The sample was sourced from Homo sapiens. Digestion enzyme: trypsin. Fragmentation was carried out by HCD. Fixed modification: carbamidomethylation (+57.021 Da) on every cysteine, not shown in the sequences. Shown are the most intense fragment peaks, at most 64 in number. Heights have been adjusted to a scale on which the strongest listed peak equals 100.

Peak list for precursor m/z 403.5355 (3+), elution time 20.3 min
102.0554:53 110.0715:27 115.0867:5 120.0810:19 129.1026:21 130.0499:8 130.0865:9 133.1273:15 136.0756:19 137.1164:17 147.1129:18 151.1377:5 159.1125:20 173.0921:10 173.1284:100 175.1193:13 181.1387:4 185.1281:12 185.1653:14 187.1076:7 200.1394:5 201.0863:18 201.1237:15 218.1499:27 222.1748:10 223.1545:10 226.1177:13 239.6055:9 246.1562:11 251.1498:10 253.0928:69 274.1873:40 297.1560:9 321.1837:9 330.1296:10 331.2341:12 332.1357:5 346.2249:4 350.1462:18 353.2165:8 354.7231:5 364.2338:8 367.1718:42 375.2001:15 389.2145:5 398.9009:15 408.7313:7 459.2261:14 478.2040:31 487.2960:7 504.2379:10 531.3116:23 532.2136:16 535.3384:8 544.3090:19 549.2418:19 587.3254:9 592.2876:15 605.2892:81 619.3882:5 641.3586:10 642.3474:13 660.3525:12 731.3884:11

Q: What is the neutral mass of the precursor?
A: The value is 1207.585 Da, the product of (m/z − 1.00728) and 3.

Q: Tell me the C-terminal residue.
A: K, that is, lysine.

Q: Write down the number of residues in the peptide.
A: The peptide is 11 residues long.

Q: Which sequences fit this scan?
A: HDPQAEEALAK
Match confidence: 0.99

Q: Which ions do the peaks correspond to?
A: 102.06 -> Imm-E, 110.07 -> Imm-H, 129.10 -> y1-H2O+, 130.09 -> y1-NH3+, 147.11 -> y1+, 200.14 -> y2-H2O+, 201.12 -> y2-NH3+, 218.15 -> y2+, 239.61 -> b4++, 253.09 -> b2+, 297.16 -> int(PQA), 330.13 -> int(AEE), 331.23 -> y3+, 332.14 -> b3-H2O+, 350.15 -> b3+, 478.20 -> b4+, 531.31 -> y5+, 532.21 -> b5-NH3+, 549.24 -> b5+, 642.35 -> y6-H2O+, 660.35 -> y6+, 731.39 -> y7+

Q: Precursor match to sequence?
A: By calculation the m/z is 403.5350, which means an error of +1.1 ppm.

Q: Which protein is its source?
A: Cohesin subunit SA-1 (STAG1, Q8WVM7), residues 443 to 453.

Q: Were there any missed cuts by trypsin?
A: The peptide contains none.